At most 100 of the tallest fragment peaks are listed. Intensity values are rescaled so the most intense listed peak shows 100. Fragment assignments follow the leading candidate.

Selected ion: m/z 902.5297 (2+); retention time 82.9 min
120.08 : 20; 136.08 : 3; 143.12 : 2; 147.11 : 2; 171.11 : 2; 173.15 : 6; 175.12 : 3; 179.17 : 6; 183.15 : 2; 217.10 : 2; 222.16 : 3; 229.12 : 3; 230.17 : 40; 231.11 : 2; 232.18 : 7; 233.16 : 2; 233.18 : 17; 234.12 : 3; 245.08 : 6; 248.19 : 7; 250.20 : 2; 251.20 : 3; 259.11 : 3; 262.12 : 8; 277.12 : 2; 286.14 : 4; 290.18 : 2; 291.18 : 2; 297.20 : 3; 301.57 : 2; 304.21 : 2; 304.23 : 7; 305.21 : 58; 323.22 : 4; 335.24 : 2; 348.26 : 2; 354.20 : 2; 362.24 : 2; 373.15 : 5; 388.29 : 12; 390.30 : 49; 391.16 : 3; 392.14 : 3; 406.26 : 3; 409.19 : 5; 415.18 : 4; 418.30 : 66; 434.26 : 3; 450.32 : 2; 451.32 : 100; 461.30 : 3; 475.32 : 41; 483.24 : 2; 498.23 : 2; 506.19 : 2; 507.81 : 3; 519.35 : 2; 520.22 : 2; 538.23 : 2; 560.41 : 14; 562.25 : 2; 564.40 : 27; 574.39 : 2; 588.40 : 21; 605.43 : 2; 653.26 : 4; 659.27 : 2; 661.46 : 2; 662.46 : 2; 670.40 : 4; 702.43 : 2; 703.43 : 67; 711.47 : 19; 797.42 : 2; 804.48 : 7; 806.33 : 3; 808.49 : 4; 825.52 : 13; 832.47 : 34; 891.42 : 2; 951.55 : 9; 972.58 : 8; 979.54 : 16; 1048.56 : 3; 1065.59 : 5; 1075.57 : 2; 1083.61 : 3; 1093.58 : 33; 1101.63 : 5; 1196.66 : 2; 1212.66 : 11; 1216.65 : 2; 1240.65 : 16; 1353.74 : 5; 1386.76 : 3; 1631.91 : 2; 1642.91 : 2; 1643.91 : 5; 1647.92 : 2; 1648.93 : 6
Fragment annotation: 451.32 (y1); 564.40 (y2); 711.47 (y3); 825.52 (y4); 972.58 (y5); 1101.63 (y6); 1216.65 (y7); 1386.76 (y9); 418.30 (b1); 475.32 (b2); 588.40 (b3); 703.43 (b4); 832.47 (b5); 979.54 (b6); 1093.58 (b7); 1240.65 (b8); 1353.74 (b9); 808.49 (y4-NH3); 1083.61 (y6-H2O); 1075.57 (b7-H2O); 390.30 (a1); 560.41 (a3); 804.48 (a5); 951.55 (a6); 1065.59 (a7); 1212.66 (a8); 143.12 (internal GL-CO); 171.11 (internal GL); 229.12 (internal LD); 234.12 (internal FN-CO); 245.08 (internal DE); 259.11 (internal EF-H2O); 262.12 (internal FN); 277.12 (internal EF); 286.14 (internal GLD); 373.15 (internal EFN-H2O); 391.16 (internal EFN); 392.14 (internal DEF); 409.19 (internal FNF); 415.18 (internal GLDE); 506.19 (internal DEFN); 538.23 (internal EFNF); 120.08 (immonium F); 305.21 (cleaved tag)
Best hit: (+304.21)-LGLDEFNFIK(+304.21)
Assignment confidence: 99%
Also possible: none in contention
PTMs: a TMTpro tag on the N-terminus and a TMTpro tag on K10; Chemical formula: C73[13C]14H136N14[15N]4O22; Precursor error: +1.2 ppm; Matched intensity: 77%; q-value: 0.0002; Precursor neutral mass: 1803.045 Da; Order taken from the database: none

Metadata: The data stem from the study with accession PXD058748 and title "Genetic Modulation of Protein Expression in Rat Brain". Source species: Rattus norvegicus. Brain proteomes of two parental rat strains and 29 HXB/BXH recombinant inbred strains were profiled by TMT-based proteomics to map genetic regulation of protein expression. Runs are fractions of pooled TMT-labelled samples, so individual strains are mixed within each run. Conditions of this sample: material: whole brain. Digest: trypsin. MS/MS on Orbitrap Fusion, fragmentation by HCD.